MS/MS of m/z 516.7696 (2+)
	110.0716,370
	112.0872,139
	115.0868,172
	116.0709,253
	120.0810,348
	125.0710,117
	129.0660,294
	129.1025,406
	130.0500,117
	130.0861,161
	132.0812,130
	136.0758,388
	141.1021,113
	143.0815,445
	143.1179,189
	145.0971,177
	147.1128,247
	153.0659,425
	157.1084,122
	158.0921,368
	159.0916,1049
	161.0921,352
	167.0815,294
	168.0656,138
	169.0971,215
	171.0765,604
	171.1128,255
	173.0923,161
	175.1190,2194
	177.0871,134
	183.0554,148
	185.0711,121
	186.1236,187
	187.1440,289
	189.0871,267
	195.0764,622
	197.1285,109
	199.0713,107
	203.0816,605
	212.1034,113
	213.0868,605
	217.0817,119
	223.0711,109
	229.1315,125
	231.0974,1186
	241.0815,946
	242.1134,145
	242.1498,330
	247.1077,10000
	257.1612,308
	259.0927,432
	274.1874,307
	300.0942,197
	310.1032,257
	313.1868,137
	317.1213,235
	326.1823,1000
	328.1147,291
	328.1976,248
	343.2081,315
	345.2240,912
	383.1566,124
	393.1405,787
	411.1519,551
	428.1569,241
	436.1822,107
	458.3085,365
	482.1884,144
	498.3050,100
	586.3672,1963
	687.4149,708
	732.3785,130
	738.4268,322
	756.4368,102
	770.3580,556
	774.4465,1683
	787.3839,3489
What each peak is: 112.0872: imm. R-NH3; 157.1084: y1-H2O+; 158.0921: y1-NH3+; 175.1190: y1+; 231.0974: a2+; 241.0815: b2-H2O+; 242.1498: internal AGL; 257.1612: y2-NH3+; 259.0927: b2+; 274.1874: y2+; 313.1868: internal AGLA; 328.1147: b3-H2O+; 328.1976: y3-NH3+; 345.2240: y3+; 458.3085: y4+; 498.3050: y5-NH3+; 586.3672: y6+; 687.4149: y7+; 756.4368: y8-H2O+; 774.4465: y8+
Sequences that fit:
- EESTAGLAVR - 99%
Bonds covered: 7 of 9 | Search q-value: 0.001 | Neutral mass: 1031.525 Da | Order taken from the database: A5-G6

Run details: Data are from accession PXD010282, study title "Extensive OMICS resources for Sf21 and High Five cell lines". Species in the dataset: Spodoptera frugiperda and Trichoplusia ni. Proteogenomic resource study building genome assemblies and gene predictions for the insect cell lines Sf21 (Spodoptera frugiperda) and High Five (Trichoplusia ni). Deep proteomes of each cell line were acquired to validate predicted genes; there is no experimental treatment. Conditions of this sample: strain: Sf21; material: cells; extract: tryptic peptides, high pH reversed-phase prefractionated; method: MaxQuant Andromeda peak list, HCD FTMS. Protease used: trypsin. These are deconvoluted peaks, so an ion of higher charge, the precursor included, can appear at its 1+ m/z.